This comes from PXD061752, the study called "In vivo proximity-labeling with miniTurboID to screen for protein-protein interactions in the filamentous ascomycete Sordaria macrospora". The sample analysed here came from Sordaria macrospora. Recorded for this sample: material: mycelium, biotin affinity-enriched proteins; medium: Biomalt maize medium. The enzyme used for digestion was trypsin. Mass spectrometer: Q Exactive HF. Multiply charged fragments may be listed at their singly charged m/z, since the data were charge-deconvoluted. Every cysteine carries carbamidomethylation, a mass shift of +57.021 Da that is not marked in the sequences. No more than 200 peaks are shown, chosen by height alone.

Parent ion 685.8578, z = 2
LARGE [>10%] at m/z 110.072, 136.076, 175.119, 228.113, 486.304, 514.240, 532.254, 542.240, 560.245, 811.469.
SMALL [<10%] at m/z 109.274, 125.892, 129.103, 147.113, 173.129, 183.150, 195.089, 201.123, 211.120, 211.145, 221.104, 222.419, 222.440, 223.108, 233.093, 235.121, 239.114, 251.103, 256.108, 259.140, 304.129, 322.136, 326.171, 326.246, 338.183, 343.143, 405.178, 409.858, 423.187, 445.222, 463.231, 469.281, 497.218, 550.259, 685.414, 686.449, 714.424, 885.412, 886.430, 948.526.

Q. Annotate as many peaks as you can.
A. 110.072 immonium H, 136.076 immonium Y, 175.119 y1, 183.150 int PI-CO, 211.120 int TH-CO, 211.145 int PI, 221.104 int TH-H2O, 223.108 a2, 233.093 b2-H2O, 235.121 int HP, 239.114 int TH, 251.103 b2, 259.140 y2-NH3, 304.129 b3-H2O, 326.171 int PID, 405.178 b4-H2O, 423.187 b4, 463.231 int HPID, 469.281 y4-NH3, 486.304 y4, 532.254 a5, 542.240 b5-H2O, 560.245 b5, 811.469 y7, 885.412 b8, 948.526 y8

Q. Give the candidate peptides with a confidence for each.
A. YSATHPIDPITR
ID confidence: firm, 99%

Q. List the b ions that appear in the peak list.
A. b2, b4, b5 and b8.

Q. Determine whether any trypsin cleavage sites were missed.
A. It has none.

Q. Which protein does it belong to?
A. Maltose/galactoside acetyltransferase domain-containing protein (SMACR_08658, A0A8S8ZKL0), residues 147 to 158.

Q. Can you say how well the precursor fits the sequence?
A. The calculated value is m/z 685.8568, and the resulting error is +1.5 ppm.